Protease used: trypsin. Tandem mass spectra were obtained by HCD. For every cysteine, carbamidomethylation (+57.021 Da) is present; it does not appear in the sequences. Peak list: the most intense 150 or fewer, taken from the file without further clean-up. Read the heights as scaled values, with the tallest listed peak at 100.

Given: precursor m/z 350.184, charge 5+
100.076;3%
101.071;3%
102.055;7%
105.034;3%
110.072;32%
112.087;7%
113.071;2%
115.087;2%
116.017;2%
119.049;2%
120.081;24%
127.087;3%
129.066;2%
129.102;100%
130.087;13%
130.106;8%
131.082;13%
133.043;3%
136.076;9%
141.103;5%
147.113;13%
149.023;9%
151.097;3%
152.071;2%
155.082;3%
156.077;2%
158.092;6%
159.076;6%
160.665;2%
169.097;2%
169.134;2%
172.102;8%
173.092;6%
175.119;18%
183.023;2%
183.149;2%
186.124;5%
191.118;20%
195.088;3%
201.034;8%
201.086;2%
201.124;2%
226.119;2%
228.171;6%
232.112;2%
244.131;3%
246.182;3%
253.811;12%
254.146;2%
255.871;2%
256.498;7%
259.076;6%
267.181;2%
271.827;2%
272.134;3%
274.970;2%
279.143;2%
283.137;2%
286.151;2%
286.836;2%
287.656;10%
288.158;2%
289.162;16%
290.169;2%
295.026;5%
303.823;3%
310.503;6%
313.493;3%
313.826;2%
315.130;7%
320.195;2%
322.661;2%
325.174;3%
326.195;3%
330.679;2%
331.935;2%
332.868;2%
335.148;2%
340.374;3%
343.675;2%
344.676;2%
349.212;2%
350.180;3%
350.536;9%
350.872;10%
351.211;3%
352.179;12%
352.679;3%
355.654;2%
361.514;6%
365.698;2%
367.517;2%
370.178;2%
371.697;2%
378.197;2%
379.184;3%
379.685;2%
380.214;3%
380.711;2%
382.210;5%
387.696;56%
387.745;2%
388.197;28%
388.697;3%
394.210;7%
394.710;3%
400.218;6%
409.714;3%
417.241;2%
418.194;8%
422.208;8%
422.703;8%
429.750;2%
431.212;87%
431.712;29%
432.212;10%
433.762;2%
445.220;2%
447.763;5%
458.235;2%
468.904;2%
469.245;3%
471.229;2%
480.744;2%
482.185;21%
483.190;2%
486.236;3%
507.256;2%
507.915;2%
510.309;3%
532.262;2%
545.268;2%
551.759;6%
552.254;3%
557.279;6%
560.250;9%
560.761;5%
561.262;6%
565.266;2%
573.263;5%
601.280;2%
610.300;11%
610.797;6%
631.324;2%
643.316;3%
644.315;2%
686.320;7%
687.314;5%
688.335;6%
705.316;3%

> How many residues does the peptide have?
15 residues in total.

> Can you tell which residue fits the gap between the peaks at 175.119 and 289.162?
The distance between the peaks is 114.043, which fits the residue mass of asparagine (N), 114.043.

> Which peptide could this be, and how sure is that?
* VKDGKVCVSAERENR 99%

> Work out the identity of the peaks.
y1: 175.119
y2: 289.162
y4++: 287.656
y5++: 352.179
y6++: 387.696
y7++: 431.212
y8++: 480.744
y9++: 560.761
y10++: 610.300
y12+++: 468.904
b2: 228.171
b3++: 172.102
b4: 400.218
b7++: 394.210
b9+++: 325.174
y1-NH3: 158.092
y2-NH3: 272.134
y4-NH3: 557.279
y4-NH3++: 279.143
y5-NH3: 686.320
y6-NH3++: 379.184
y7-H2O++: 422.208
y7-NH3++: 422.703
y9-H2O++: 551.759
y9-NH3++: 552.254
b4-H2O: 382.210
internal GKVC: 445.220
imm. E: 102.055
imm. R-NH3: 112.087
imm. C(cam): 133.043
y4++ 13C: 288.158
y5++ 13C: 352.679
y6-NH3++ 13C: 379.685
y6++ 13C: 388.197
y6++ 13C2: 388.697
b7++ 13C: 394.710
y7++ 13C: 431.712
y7++ 13C2: 432.212
y9++ 13C: 561.262
y10++ 13C: 610.797